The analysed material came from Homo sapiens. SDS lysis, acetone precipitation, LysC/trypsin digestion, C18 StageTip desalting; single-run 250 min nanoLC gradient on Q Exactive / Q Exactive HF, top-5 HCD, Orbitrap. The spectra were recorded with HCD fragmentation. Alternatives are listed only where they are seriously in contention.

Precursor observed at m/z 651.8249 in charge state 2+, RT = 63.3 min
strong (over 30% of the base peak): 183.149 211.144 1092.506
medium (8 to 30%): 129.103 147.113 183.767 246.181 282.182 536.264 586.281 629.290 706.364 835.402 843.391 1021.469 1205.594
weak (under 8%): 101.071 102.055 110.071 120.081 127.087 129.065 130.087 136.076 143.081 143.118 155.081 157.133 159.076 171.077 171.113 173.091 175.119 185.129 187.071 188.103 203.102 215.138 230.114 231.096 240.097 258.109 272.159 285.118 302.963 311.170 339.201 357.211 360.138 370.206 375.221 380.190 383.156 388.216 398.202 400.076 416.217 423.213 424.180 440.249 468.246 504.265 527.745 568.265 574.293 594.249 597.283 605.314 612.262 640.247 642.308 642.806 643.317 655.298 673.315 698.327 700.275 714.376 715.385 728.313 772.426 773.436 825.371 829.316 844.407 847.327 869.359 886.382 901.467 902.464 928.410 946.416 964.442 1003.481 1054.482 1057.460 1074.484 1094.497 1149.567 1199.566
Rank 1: PLAGEETTEEVK
Est. probability: 99%
Other possibilities: none
Chemical formula: C55H91N13O23 | Precursor error: +0.1 ppm | Cleavages seen: 11 of 11 | Protein: Collagen alpha-1(XII) chain (COL12A1, Q99715) | Residues: 712-723 | Species: Homo sapiens | Observed mass: 1301.635 Da
Fragment matches: 101.071 internal AG-CO, 102.055 immonium E, 129.065 internal AG, 129.103 y1-H2O+, 130.087 y1-NH3+, 147.113 y1+, 157.133 internal LA-CO, 159.076 internal GE-CO, 183.149 a2+, 185.129 internal LA, 187.071 internal GE, 203.102 internal TT, 211.144 b2+, 231.096 internal ET, 240.097 internal AGE-H2O, 246.181 y2+, 258.109 internal AGE, 282.182 b3+, 339.201 b4+, 357.211 y3-H2O+, 360.138 internal EET, 375.221 y3+, 440.249 a5+, 468.246 b5+, 504.265 y4+, 597.283 b6+, 605.314 y5+, 643.317 precursor-NH3++, 698.327 b7+, 706.364 y6+, 835.402 y7+, 928.410 b9+, 964.442 y8+, 1021.469 y9+, 1057.460 b10+, 1074.484 y10-H2O+, 1092.506 y10+, 1205.594 y11+